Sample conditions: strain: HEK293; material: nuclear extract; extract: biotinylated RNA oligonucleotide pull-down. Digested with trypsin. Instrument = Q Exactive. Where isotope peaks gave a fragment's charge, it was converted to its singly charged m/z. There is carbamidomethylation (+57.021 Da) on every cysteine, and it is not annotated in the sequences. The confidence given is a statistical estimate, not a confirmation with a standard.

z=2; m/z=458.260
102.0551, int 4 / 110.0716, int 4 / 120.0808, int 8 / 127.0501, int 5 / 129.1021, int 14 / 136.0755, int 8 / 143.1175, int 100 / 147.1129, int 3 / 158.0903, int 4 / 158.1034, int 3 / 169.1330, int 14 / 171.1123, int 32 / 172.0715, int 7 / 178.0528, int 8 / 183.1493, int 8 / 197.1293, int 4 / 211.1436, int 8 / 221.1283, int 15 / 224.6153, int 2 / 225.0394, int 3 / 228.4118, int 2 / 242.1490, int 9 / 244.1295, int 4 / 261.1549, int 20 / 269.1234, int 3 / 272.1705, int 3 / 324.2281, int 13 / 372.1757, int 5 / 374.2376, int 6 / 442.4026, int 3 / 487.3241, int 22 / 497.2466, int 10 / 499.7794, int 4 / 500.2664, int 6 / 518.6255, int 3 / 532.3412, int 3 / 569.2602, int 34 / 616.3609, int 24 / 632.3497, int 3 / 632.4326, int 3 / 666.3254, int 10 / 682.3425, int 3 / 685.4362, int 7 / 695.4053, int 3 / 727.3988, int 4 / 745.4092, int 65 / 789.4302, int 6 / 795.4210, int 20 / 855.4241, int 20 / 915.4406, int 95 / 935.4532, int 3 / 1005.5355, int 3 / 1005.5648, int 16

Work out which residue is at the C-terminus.
Lysine, i.e. K.

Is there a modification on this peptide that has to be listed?
Nope.

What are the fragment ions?
147.1129: y1; 261.1549: y2; 374.2376: y3; 487.3241: y4; 616.3609: y5; 745.4092: y6; 171.1123: b2; 129.1021: y1-H2O; 244.1295: y2-NH3; 727.3988: y6-H2O; 143.1175: a2; 372.1757: LEE internal; 102.0551: imm(E)

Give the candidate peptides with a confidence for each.
GLEELINK 99%

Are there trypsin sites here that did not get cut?
No missed cleavages.

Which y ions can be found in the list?
y1, y2, y3, y4, y5 and y6.

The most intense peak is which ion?
Peak at m/z 143.1175, assigned a2: the first 2 residues (GL), charge 1+, minus CO.

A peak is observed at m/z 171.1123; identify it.
Ion: b2. m/z: 171.1123. Corresponds to the first 2 residues (GL), charge 1+.